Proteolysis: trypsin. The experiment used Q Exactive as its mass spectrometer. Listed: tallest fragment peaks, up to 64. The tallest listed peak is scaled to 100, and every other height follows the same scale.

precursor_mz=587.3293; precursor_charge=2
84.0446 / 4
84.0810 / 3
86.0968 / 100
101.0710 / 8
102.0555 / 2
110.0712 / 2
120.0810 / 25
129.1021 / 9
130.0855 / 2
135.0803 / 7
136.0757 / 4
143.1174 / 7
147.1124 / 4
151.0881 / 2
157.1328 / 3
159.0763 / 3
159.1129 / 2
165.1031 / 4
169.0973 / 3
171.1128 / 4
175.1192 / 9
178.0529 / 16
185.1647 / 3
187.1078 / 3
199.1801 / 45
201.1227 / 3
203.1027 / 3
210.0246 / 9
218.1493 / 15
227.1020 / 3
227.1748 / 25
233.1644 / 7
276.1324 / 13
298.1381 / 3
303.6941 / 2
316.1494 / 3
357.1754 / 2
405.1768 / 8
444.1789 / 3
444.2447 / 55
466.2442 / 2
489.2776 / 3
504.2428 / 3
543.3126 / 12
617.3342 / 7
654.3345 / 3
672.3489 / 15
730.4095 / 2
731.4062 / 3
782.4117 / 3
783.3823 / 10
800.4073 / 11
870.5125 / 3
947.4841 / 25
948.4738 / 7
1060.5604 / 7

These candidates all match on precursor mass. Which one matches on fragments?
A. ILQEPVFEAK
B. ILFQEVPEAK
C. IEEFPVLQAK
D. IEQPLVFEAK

Choose B, ILFQEVPEAK. For the b and y ions, the match counts are 5 for A, 10 for B, 3 for C and 3 for D.

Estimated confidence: 0.99
Interpreted peaks:
84.0446: immonium E-H2O
84.0810: immonium K-NH3
86.0968: immonium L/I
101.0710: immonium Q
102.0555: immonium E
120.0810: immonium F
129.1021: y_1-H2O
130.0855: y_1-NH3
147.1124: y_1
199.1801: a_2
201.1227: y_2-NH3
218.1493: y_2
227.1020: internal PE
227.1748: b_2
276.1324: internal FQ
298.1381: internal PEA
357.1754: internal QEV
405.1768: internal FQE
444.2447: y_4
504.2428: internal FQEV
543.3126: y_5
672.3489: y_6
730.4095: b_6
782.4117: y_7-H2O
783.3823: y_7-NH3
800.4073: y_7
947.4841: y_8
1060.5604: y_9